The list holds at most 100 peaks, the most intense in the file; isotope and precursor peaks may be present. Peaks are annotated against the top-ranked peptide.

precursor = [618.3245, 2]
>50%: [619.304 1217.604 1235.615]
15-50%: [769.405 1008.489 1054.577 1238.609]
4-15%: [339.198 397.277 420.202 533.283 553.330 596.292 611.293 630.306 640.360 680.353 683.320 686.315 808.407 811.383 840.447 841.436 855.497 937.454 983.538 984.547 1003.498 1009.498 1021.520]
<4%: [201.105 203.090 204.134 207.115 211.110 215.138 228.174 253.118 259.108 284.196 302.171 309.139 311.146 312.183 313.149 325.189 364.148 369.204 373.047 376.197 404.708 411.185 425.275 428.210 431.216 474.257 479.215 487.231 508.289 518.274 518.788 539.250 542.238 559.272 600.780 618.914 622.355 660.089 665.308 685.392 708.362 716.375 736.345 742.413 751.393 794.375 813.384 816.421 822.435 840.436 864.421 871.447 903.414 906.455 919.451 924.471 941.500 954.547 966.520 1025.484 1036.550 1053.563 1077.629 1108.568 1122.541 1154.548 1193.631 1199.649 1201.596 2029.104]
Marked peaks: 253.118 y2 +AY, 596.292 y4 +K(+86.04)E, 683.320 y5 +S, 811.383 y6 +Q, 924.471 y7 +I, 1021.520 y8 +P, 215.138 b2 +IT, 425.275 b4 +PI, 553.330 b5 +Q, 640.360 b6 +S, 983.538 b8 +K(+86.04)E, 1054.577 b9 +A, 364.148 y3-H2O, 665.308 y5-H2O, 906.455 y7-H2O, 1003.498 y8-H2O, 622.355 b6-H2O, 966.520 b8-NH3, 518.788 b9-H2O^2, 284.196 a3, 397.277 a4, 431.216 internal SK(+86.04)E, 559.272 internal QSK(+86.04)E, 769.405 internal PIQSK(+86.04)E, 984.547 b8 13C
Plausible peptides:
* ITPIQSK(+86.04)EAY, 90%
Modifications: hydroxyisobutyrylation on K7
Chemical formula: C56H90N12O19
Calculated mass: 1234.6445 Da
Explained intensity: 26%
Cleavages seen: 7 of 9
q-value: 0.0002

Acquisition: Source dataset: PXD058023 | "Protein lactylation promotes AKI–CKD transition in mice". The sample comes from Mus musculus. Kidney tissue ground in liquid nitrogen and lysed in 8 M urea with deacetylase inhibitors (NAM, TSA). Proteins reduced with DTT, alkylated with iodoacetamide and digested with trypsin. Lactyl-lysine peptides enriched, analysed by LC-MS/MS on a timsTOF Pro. Recorded for this sample: material: kidney. Proteolysis: trypsin. Spectra were acquired on timsTOF Pro. Processing: isotope clusters collapsed and converted to charge 1; other peaks left as measured.